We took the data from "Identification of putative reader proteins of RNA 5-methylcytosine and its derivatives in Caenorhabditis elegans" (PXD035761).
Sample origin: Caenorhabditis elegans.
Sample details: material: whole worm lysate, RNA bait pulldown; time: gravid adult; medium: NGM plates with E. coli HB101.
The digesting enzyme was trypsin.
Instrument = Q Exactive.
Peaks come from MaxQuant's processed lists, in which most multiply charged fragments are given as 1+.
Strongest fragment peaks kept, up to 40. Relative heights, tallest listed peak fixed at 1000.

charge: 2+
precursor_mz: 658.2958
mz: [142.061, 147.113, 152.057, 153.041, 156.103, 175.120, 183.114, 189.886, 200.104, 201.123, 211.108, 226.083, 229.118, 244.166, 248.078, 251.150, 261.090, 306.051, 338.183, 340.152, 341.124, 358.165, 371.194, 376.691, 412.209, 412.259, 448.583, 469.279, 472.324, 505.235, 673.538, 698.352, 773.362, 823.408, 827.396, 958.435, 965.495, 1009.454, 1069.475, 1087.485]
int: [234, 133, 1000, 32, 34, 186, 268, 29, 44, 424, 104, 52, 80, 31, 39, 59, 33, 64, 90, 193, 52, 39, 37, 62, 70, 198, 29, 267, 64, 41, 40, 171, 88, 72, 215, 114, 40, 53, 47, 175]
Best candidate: EVEMENDGPPAK (99%)
Modifications: none; Formula: C54H86N14O22S; Precursor mass error: +0.7 ppm; Bonds covered: 7 of 11; From protein: Serine/threonine-protein kinase PRP4 homolog (prpf-4, Q19727); Location: 71-82; Measured neutral mass: 1314.577 Da; Order taken from the database: E1-V2, N6-D7, P9-A11
Ion assignments: 147.113: y1, 412.259: y4, 469.279: y5, 698.352: y7, 827.396: y8, 958.435: y9, 1087.485: y10, 229.118: b2, 358.165: b3, 1069.475: y10-H2O, 211.108: b2-H2O, 340.152: b3-H2O, 201.123: a2, 261.090: int(EM)